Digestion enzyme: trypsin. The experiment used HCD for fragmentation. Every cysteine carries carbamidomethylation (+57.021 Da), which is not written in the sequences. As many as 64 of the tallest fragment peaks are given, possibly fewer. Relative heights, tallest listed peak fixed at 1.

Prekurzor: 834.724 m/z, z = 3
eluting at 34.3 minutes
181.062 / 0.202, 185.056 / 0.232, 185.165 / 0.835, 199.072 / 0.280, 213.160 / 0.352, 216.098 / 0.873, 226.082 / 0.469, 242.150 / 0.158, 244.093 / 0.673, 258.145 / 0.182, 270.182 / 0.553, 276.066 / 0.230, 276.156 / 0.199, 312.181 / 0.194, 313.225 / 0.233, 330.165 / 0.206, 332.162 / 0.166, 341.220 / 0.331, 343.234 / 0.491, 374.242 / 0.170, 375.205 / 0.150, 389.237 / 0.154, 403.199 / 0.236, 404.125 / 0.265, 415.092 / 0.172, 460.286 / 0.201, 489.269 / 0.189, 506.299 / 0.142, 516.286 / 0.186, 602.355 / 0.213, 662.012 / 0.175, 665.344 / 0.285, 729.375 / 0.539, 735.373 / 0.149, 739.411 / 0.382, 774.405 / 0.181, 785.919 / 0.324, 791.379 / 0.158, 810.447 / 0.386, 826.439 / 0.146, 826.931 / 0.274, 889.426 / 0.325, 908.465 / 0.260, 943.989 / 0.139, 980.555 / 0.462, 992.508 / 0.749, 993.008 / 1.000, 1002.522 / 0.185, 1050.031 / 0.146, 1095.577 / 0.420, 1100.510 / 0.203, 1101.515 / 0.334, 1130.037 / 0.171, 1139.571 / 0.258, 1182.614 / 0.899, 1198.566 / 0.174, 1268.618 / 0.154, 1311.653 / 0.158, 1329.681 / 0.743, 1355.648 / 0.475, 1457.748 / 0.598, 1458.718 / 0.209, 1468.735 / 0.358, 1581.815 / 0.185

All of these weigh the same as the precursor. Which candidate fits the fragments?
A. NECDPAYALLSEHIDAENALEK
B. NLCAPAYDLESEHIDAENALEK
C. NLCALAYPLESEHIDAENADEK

Option A. Count of matched b and y ions: 18 for A, 8 for B and 1 for C.

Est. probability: 99%
Assigned peaks:
* 216.10 = a2
* 226.08 = b2-H2O
* 244.09 = b2
* 258.15 = y2-H2O
* 276.16 = y2
* 330.17 = int(LSE)
* 332.16 = int(PAY)
* 389.24 = y3
* 403.20 = int(PAYA)
* 404.13 = b3
* 516.29 = int(PAYAL)
* 774.41 = y7
* 826.93 = y15²⁺
* 889.43 = y8
* 908.47 = y16²⁺
* 943.99 = y17²⁺
* 992.51 = y18²⁺
* 993.01 = y18²⁺ iso1
* 1002.52 = y9
* 1050.03 = y19²⁺
* 1130.04 = y20²⁺
* 1139.57 = y10
* 1268.62 = y11
* 1355.65 = y12
* 1468.74 = y13
* 1581.82 = y14